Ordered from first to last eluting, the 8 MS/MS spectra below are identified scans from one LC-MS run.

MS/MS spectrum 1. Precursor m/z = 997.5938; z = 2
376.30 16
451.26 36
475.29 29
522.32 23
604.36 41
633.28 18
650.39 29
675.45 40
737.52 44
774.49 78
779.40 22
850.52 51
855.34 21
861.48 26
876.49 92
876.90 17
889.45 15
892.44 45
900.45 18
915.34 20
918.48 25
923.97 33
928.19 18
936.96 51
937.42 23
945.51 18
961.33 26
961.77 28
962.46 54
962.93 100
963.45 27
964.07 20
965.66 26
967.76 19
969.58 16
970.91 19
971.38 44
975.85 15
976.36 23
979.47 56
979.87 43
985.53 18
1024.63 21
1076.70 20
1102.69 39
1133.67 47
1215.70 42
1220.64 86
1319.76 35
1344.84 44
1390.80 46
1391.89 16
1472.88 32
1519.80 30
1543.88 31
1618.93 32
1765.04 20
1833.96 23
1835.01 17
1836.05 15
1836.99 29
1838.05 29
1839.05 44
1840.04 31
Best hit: (tmtpro)-AVEAVSGALLEQAK(tmtpro) - almost certain, 99%
Error: +1.3 ppm
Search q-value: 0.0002
Assignments:
376.30 16 b1
451.26 36 y1
475.29 29 b2
522.32 23 y2
604.36 41 b3
633.28 18 ?
650.39 29 y3
675.45 40 b4
737.52 44 ?
774.49 78 b5
779.40 22 y4
850.52 51 ?
855.34 21 ?
861.48 26 b6
876.49 92 ?
876.90 17 ?
889.45 15 ?
892.44 45 y5
900.45 18 b7-H2O
915.34 20 ?
918.48 25 b7
923.97 33 ?
928.19 18 ?
936.96 51 ?
937.42 23 ?
945.51 18 ?
961.33 26 ?
961.77 28 ?
962.46 54 ?
962.93 100 ?
963.45 27 ?
964.07 20 ?
965.66 26 ?
967.76 19 ?
969.58 16 ?
970.91 19 ?
971.38 44 ?
975.85 15 ?
976.36 23 ?
979.47 56 ?
979.87 43 ?
985.53 18 ?
1024.63 21 ?
1076.70 20 y7
1102.69 39 b9
1133.67 47 y8
1215.70 42 b10
1220.64 86 y9
1319.76 35 y10
1344.84 44 b11
1390.80 46 y11
1391.89 16 y11 iso1
1472.88 32 b12
1519.80 30 y12
1543.88 31 b13
1618.93 32 y13
1765.04 20 ?
1833.96 23 ?
1835.01 17 ?
1836.05 15 ?
1836.99 29 ?
1838.05 29 ?
1839.05 44 ?
1840.04 31 ?

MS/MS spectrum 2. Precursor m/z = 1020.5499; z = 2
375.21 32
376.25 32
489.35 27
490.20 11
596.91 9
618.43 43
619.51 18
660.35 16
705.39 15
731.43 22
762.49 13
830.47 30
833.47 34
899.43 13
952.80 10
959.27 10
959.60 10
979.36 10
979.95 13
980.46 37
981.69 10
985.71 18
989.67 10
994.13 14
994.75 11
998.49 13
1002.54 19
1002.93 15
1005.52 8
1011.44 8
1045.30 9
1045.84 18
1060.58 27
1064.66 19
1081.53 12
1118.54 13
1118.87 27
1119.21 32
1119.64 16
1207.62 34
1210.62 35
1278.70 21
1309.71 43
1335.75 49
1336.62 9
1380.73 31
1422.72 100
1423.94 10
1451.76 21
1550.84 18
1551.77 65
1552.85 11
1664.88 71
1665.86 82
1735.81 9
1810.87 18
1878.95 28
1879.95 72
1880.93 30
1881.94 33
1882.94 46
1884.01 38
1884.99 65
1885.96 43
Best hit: (tmtpro)-ALESGAFTEVAAVDSLR - almost certain, 99%
Error: -0.4 ppm
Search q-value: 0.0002
Assignments:
375.21 32 y3
376.25 32 ?
489.35 27 b2
490.20 11 ?
596.91 9 ?
618.43 43 b3
619.51 18 b3 iso1
660.35 16 y6
705.39 15 b4
731.43 22 y7
762.49 13 b5
830.47 30 y8
833.47 34 b6
899.43 13 ?
952.80 10 ?
959.27 10 ?
959.60 10 y9
979.36 10 ?
979.95 13 ?
980.46 37 b7
981.69 10 ?
985.71 18 ?
989.67 10 ?
994.13 14 ?
994.75 11 ?
998.49 13 ?
1002.54 19 ?
1002.93 15 ?
1005.52 8 ?
1011.44 8 precursor-H2O++
1045.30 9 ?
1045.84 18 ?
1060.58 27 y10
1064.66 19 ?
1081.53 12 b8
1118.54 13 ?
1118.87 27 ?
1119.21 32 ?
1119.64 16 ?
1207.62 34 y11
1210.62 35 b9
1278.70 21 y12
1309.71 43 b10
1335.75 49 y13
1336.62 9 y13 iso1
1380.73 31 b11
1422.72 100 y14
1423.94 10 ?
1451.76 21 b12
1550.84 18 b13
1551.77 65 y15
1552.85 11 y15 iso1
1664.88 71 y16
1665.86 82 b14
1735.81 9 ?
1810.87 18 ?
1878.95 28 ?
1879.95 72 ?
1880.93 30 ?
1881.94 33 ?
1882.94 46 ?
1884.01 38 ?
1884.99 65 ?
1885.96 43 ?

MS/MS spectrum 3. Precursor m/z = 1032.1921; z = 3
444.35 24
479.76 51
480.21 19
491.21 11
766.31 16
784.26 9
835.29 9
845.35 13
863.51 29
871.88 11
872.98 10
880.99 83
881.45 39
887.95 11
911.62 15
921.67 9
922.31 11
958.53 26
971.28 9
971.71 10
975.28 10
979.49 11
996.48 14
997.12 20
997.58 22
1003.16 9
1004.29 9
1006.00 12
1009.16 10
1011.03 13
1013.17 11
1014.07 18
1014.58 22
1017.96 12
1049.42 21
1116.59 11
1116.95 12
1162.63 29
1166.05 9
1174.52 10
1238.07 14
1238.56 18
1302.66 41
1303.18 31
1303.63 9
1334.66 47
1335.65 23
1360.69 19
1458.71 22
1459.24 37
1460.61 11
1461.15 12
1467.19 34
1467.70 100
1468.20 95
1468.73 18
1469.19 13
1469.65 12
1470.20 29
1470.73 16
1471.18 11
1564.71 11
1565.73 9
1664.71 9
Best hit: (tmtpro)-ADEGSVWIGDTEVTGLSDNALTDLRR - highly likely, 90%
Error: +0.2 ppm
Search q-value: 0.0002
Assignments:
444.35 24 y3
479.76 51 y8++
480.21 19 ?
491.21 11 b2
766.31 16 ?
784.26 9 ?
835.29 9 ?
845.35 13 b6-H2O
863.51 29 b6
871.88 11 ?
872.98 10 ?
880.99 83 y16++
881.45 39 ?
887.95 11 ?
911.62 15 b15++
921.67 9 ?
922.31 11 ?
958.53 26 y8
971.28 9 ?
971.71 10 ?
975.28 10 ?
979.49 11 ?
996.48 14 ?
997.12 20 ?
997.58 22 ?
1003.16 9 ?
1004.29 9 ?
1006.00 12 ?
1009.16 10 ?
1011.03 13 ?
1013.17 11 ?
1014.07 18 ?
1014.58 22 y19-H2O++
1017.96 12 ?
1049.42 21 b7
1116.59 11 y20++
1116.95 12 ?
1162.63 29 b8
1166.05 9 y21++
1174.52 10 ?
1238.07 14 y23++
1238.56 18 ?
1302.66 41 y24++
1303.18 31 ?
1303.63 9 ?
1334.66 47 b10
1335.65 23 b10 iso1
1360.69 19 ?
1458.71 22 ?
1459.24 37 ?
1460.61 11 b25++
1461.15 12 ?
1467.19 34 ?
1467.70 100 ?
1468.20 95 ?
1468.73 18 ?
1469.19 13 ?
1469.65 12 ?
1470.20 29 ?
1470.73 16 ?
1471.18 11 ?
1564.71 11 b12
1565.73 9 b12 iso1
1664.71 9 ?

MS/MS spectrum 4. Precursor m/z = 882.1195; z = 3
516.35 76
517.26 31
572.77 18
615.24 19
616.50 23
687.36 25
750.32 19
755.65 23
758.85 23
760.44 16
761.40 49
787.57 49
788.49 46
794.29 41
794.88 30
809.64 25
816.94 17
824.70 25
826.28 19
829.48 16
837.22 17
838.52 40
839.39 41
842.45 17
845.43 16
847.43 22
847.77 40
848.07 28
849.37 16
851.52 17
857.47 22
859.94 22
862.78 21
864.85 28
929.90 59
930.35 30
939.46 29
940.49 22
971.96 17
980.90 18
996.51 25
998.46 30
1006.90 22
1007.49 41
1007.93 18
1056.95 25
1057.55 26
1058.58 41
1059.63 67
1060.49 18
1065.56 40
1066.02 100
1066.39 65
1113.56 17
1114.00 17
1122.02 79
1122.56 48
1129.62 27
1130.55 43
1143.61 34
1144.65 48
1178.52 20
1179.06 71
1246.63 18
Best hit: (tmtpro)-FGSELTGFEQDADGVTAVLLDR - highly likely, 90%
Error: +0.5 ppm
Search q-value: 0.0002
Assignments:
516.35 76 y4
517.26 31 y4 iso1
572.77 18 ?
615.24 19 ?
616.50 23 ?
687.36 25 ?
750.32 19 ?
755.65 23 ?
758.85 23 b11++
760.44 16 ?
761.40 49 ?
787.57 49 y7
788.49 46 ?
794.29 41 b12++
794.88 30 ?
809.64 25 ?
816.94 17 ?
824.70 25 ?
826.28 19 ?
829.48 16 ?
837.22 17 ?
838.52 40 b5
839.39 41 ?
842.45 17 b13-H2O++
845.43 16 ?
847.43 22 ?
847.77 40 ?
848.07 28 ?
849.37 16 ?
851.52 17 b13++
857.47 22 ?
859.94 22 ?
862.78 21 ?
864.85 28 ?
929.90 59 b15++
930.35 30 ?
939.46 29 b6
940.49 22 b6 iso1
971.96 17 ?
980.90 18 ?
996.51 25 b7
998.46 30 ?
1006.90 22 ?
1007.49 41 ?
1007.93 18 ?
1056.95 25 ?
1057.55 26 ?
1058.58 41 y10
1059.63 67 ?
1060.49 18 ?
1065.56 40 ?
1066.02 100 ?
1066.39 65 ?
1113.56 17 ?
1114.00 17 ?
1122.02 79 b19++
1122.56 48 ?
1129.62 27 y11
1130.55 43 ?
1143.61 34 b8
1144.65 48 ?
1178.52 20 ?
1179.06 71 ?
1246.63 18 ?

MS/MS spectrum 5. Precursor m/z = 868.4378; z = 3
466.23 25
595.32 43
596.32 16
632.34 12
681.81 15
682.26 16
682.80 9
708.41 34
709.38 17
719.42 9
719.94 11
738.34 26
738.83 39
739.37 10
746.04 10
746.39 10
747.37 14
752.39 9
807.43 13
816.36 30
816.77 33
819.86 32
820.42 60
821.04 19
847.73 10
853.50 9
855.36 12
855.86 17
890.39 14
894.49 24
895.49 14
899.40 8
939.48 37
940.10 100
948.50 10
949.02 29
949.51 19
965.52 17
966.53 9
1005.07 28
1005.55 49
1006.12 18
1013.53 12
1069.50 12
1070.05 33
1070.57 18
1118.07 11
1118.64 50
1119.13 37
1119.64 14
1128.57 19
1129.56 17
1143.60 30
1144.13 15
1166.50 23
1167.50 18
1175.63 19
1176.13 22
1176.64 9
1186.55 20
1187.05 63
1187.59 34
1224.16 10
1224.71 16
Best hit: (tmtpro)-SC(cam)AEIADDPVLYASVLEFSGR - highly likely, 90%
Error: +0.2 ppm
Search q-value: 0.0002
Assignments:
466.23 25 y4
595.32 43 y5
596.32 16 y5 iso1
632.34 12 ?
681.81 15 b10++
682.26 16 ?
682.80 9 ?
708.41 34 y6
709.38 17 y6 iso1
719.42 9 y13++
719.94 11 ?
738.34 26 ?
738.83 39 b11++
739.37 10 ?
746.04 10 ?
746.39 10 ?
747.37 14 ?
752.39 9 b4
807.43 13 y7
816.36 30 ?
816.77 33 ?
819.86 32 b12++
820.42 60 ?
821.04 19 ?
847.73 10 ?
853.50 9 ?
855.36 12 b13++
855.86 17 ?
890.39 14 ?
894.49 24 y8
895.49 14 y8 iso1
899.40 8 ?
939.48 37 b15-H2O++
940.10 100 ?
948.50 10 b15++ or y9-NH3
949.02 29 ?
949.51 19 ?
965.52 17 y9
966.53 9 y9 iso1
1005.07 28 b16++
1005.55 49 ?
1006.12 18 ?
1013.53 12 ?
1069.50 12 b17++
1070.05 33 ?
1070.57 18 ?
1118.07 11 ?
1118.64 50 ?
1119.13 37 ?
1119.64 14 ?
1128.57 19 y10
1129.56 17 y10 iso1
1143.60 30 ?
1144.13 15 ?
1166.50 23 b8
1167.50 18 b8 iso1
1175.63 19 ?
1176.13 22 ?
1176.64 9 ?
1186.55 20 ?
1187.05 63 b19++
1187.59 34 ?
1224.16 10 ?
1224.71 16 ?

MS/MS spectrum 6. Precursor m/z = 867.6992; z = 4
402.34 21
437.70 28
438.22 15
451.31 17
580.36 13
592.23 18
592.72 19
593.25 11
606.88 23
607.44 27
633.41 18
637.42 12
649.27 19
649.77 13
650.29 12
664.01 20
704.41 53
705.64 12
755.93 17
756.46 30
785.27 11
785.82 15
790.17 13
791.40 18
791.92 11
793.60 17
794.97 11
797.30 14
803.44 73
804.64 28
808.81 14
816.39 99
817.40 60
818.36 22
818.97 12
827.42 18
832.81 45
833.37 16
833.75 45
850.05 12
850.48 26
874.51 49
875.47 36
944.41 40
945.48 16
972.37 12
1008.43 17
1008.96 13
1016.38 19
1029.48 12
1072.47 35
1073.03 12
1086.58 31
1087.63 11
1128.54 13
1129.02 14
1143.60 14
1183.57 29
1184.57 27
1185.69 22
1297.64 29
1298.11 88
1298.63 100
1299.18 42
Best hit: (tmtpro)-AGEAAVAPQLLQGAFSELLNPAAQPDDEGQR - highly likely, 90%
Error: +0.7 ppm
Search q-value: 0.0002
Assignments:
402.34 21 ?
437.70 28 ?
438.22 15 ?
451.31 17 ?
580.36 13 ?
592.23 18 ?
592.72 19 ?
593.25 11 ?
606.88 23 ?
607.44 27 ?
633.41 18 b4
637.42 12 ?
649.27 19 y12++
649.77 13 ?
650.29 12 ?
664.01 20 ?
704.41 53 b5
705.64 12 ?
755.93 17 ?
756.46 30 ?
785.27 11 ?
785.82 15 ?
790.17 13 ?
791.40 18 ?
791.92 11 ?
793.60 17 ?
794.97 11 ?
797.30 14 ?
803.44 73 b6
804.64 28 b6 iso1
808.81 14 ?
816.39 99 y7
817.40 60 y7 iso1
818.36 22 ?
818.97 12 ?
827.42 18 ?
832.81 45 ?
833.37 16 ?
833.75 45 ?
850.05 12 ?
850.48 26 ?
874.51 49 b7
875.47 36 ?
944.41 40 y8
945.48 16 y8 iso1
972.37 12 ?
1008.43 17 ?
1008.96 13 ?
1016.38 19 ?
1029.48 12 ?
1072.47 35 y20++
1073.03 12 ?
1086.58 31 y10
1087.63 11 y10 iso1
1128.54 13 y21++
1129.02 14 ?
1143.60 14 ?
1183.57 29 y11
1184.57 27 y11 iso1
1185.69 22 ?
1297.64 29 y12
1298.11 88 y24++
1298.63 100 ?
1299.18 42 ?

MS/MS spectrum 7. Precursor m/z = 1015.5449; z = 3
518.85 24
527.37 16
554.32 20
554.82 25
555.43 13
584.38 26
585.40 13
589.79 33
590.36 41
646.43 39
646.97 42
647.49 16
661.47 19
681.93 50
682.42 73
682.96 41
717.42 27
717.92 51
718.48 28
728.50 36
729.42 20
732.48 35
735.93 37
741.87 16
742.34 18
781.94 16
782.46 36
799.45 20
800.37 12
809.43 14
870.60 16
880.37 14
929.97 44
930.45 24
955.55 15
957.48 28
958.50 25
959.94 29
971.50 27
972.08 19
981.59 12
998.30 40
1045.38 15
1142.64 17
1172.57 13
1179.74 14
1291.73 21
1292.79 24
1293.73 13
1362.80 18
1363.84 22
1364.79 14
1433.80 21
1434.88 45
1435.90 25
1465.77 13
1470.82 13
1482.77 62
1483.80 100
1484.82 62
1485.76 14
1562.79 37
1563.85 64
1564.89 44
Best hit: (tmtpro)-IFAESLAAALAAEPDVDVSAAGSGPAALR - highly likely, 90%
Error: -0.7 ppm
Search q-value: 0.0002
Assignments:
518.85 24 ?
527.37 16 y5
554.32 20 ?
554.82 25 ?
555.43 13 ?
584.38 26 y6
585.40 13 y6 iso1
589.79 33 ?
590.36 41 ?
646.43 39 ?
646.97 42 ?
647.49 16 ?
661.47 19 ?
681.93 50 ?
682.42 73 ?
682.96 41 ?
717.42 27 ?
717.92 51 ?
718.48 28 ?
728.50 36 y8
729.42 20 y8 iso1
732.48 35 ?
735.93 37 ?
741.87 16 ?
742.34 18 y16++
781.94 16 ?
782.46 36 ?
799.45 20 y9
800.37 12 y9 iso1
809.43 14 ?
870.60 16 y10
880.37 14 ?
929.97 44 ?
930.45 24 ?
955.55 15 ?
957.48 28 y11
958.50 25 ?
959.94 29 ?
971.50 27 ?
972.08 19 ?
981.59 12 ?
998.30 40 ?
1045.38 15 ?
1142.64 17 ?
1172.57 13 ?
1179.74 14 ?
1291.73 21 b10
1292.79 24 ?
1293.73 13 ?
1362.80 18 b11
1363.84 22 ?
1364.79 14 ?
1433.80 21 b12
1434.88 45 ?
1435.90 25 ?
1465.77 13 ?
1470.82 13 ?
1482.77 62 y16
1483.80 100 ?
1484.82 62 ?
1485.76 14 ?
1562.79 37 b13
1563.85 64 ?
1564.89 44 ?

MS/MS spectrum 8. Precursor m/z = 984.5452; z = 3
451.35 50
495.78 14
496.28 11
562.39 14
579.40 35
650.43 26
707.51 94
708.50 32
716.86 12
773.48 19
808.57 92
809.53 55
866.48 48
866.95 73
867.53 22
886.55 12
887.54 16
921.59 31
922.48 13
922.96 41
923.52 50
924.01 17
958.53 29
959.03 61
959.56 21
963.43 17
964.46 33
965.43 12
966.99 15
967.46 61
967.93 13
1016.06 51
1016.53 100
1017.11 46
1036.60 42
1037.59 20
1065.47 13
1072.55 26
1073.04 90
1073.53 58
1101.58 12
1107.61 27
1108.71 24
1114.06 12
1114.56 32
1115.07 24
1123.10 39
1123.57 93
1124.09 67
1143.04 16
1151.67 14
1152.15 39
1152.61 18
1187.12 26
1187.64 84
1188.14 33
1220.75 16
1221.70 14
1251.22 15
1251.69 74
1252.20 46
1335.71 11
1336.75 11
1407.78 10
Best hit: (tmtpro)-SRDLVDALEELADLADLTGAQK(tmtpro) - almost certain, 99%
Error: +1.0 ppm
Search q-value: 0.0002
Assignments:
451.35 50 y1
495.78 14 b6++
496.28 11 ?
562.39 14 y2-NH3
579.40 35 y2
650.43 26 y3
707.51 94 y4
708.50 32 y4 iso1
716.86 12 b10++
773.48 19 b11++
808.57 92 y5
809.53 55 y5 iso1
866.48 48 ?
866.95 73 b13++
867.53 22 ?
886.55 12 ?
887.54 16 ?
921.59 31 y6
922.48 13 y6 iso1
922.96 41 b14++
923.52 50 ?
924.01 17 ?
958.53 29 b15++
959.03 61 ?
959.56 21 ?
963.43 17 ?
964.46 33 ?
965.43 12 ?
966.99 15 ?
967.46 61 ?
967.93 13 ?
1016.06 51 ?
1016.53 100 b16++
1017.11 46 ?
1036.60 42 y7
1037.59 20 y7 iso1
1065.47 13 ?
1072.55 26 ?
1073.04 90 b17++
1073.53 58 ?
1101.58 12 ?
1107.61 27 y8
1108.71 24 ?
1114.06 12 ?
1114.56 32 ?
1115.07 24 ?
1123.10 39 ?
1123.57 93 b18++
1124.09 67 ?
1143.04 16 ?
1151.67 14 b19++
1152.15 39 ?
1152.61 18 ?
1187.12 26 b20++
1187.64 84 ?
1188.14 33 ?
1220.75 16 y9
1221.70 14 y9 iso1
1251.22 15 b21++
1251.69 74 ?
1252.20 46 ?
1335.71 11 y10
1336.75 11 y10 iso1
1407.78 10 ?

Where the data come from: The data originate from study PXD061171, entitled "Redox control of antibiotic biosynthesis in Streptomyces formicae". The biological material was derived from Streptomyces formicae. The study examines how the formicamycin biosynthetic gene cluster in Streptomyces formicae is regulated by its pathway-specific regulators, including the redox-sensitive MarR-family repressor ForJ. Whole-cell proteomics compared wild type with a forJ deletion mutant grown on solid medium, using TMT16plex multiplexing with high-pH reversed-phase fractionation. Experimental condition: material: whole-cell biomass; medium: SFM agar; time: 5 days growth. Enzymatic digestion was performed using trypsin. Acquired on Orbitrap Eclipse with CID. Expect fragment mass errors of up to 0.5 m/z.